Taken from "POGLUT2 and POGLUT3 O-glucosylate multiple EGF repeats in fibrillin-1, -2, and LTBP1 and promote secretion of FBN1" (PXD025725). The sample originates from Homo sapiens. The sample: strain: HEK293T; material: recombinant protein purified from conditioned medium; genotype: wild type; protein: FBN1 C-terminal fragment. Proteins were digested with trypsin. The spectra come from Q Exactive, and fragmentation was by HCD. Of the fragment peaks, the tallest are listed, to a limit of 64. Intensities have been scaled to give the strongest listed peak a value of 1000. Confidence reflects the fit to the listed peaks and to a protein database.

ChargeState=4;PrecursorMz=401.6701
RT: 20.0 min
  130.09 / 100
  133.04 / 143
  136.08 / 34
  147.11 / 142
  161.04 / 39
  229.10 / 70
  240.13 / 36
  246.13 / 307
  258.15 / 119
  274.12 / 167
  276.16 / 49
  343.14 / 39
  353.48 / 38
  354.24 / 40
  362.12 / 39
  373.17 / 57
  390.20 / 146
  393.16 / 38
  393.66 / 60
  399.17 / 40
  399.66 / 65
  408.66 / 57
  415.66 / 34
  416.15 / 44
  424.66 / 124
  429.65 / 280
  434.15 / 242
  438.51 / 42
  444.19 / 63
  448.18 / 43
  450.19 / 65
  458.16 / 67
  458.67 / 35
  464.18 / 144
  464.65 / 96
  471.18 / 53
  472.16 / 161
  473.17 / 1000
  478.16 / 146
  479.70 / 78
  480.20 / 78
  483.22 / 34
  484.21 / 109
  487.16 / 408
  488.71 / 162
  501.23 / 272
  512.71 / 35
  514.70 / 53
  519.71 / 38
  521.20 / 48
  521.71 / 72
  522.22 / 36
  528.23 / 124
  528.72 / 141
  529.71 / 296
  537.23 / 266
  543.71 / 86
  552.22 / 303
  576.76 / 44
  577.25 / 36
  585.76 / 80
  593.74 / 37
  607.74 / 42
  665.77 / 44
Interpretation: unidentified